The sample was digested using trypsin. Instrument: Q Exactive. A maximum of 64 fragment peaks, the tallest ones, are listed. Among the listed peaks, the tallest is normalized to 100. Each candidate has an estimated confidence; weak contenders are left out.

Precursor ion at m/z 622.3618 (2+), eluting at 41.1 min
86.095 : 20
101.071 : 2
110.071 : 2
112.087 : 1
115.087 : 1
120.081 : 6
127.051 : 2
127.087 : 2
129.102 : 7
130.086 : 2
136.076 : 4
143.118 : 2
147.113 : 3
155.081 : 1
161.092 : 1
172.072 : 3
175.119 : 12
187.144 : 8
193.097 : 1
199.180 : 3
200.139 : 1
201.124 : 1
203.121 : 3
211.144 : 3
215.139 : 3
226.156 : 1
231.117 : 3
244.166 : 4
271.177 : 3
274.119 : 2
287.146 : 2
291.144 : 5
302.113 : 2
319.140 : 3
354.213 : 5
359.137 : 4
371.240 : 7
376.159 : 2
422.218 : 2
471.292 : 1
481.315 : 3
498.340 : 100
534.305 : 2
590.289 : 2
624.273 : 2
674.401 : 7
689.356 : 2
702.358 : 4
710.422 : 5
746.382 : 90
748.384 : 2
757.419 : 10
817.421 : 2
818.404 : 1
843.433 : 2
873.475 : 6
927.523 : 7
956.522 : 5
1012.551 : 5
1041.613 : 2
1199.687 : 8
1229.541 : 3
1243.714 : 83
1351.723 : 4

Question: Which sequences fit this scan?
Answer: TIRYPDPLIR (prob. 99%)

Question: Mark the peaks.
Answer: y1 = 175.119, y4 = 498.340, y6 = 710.422, y7 = 873.475, b2 = 215.139, b3 = 371.240, b4 = 534.305, b6 = 746.382, b7 = 843.433, b7++ = 422.218, b8 = 956.522, y2-NH3 = 271.177, y4-NH3 = 481.315, y8-NH3 = 1012.551, b3-NH3 = 354.213, a2 = 187.144, parent = 1243.714, int. PL = 211.144, Imm-L/I = 86.095, Imm-R-NH3 = 112.087, Imm-Y = 136.076

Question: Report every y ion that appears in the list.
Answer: y1, y4, y6 and y7.

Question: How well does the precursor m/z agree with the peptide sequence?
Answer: The calculated m/z is 622.3615, so the error is +0.5 ppm.